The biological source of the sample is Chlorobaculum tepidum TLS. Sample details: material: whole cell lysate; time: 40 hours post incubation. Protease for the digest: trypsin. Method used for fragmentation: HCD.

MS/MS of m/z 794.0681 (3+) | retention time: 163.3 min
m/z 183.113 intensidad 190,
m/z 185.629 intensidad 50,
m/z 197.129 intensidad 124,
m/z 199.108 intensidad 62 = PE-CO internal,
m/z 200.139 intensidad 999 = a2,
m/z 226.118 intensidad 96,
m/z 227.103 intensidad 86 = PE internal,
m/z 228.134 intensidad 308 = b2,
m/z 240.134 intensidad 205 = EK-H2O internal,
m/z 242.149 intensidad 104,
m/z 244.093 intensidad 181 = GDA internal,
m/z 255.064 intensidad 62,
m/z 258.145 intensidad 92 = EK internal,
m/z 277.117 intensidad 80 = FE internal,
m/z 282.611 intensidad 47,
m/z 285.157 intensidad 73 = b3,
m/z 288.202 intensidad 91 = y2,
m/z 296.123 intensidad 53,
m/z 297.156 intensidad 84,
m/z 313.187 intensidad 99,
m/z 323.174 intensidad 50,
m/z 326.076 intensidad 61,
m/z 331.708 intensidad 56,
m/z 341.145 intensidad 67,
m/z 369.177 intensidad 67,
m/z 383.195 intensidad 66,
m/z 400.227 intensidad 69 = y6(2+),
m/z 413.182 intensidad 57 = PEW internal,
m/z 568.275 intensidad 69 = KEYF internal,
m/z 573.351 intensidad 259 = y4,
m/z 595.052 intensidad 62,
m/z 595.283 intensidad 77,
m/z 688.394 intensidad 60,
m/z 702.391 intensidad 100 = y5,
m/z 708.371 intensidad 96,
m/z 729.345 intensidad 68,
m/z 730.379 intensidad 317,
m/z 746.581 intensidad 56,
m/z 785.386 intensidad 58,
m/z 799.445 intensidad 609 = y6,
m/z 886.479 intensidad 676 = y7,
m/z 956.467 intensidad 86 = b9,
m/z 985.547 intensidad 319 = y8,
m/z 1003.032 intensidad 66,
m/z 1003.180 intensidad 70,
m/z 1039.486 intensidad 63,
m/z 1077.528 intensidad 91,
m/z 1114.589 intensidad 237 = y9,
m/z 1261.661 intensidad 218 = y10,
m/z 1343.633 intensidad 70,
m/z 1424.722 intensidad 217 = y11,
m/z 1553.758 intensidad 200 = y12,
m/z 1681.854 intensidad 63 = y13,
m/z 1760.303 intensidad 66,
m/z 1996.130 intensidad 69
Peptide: NIGDAVEKEYFEVSPEWVIR
Assignment confidence: 0.99
Modifications: none | Molecular formula: C109H162N26O34 | Theoretical neutral mass: 2379.1747 Da | Mass error: +3.3 ppm | Share of listed intensity explained: 68% | Cleavages seen: 13 of 19 | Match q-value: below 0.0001 | Protein match: ABC transporter, periplasmic substrate-binding protein (CT0930, Q8KDW4) | Position in protein: 210-229 | Organism: Chlorobaculum tepidum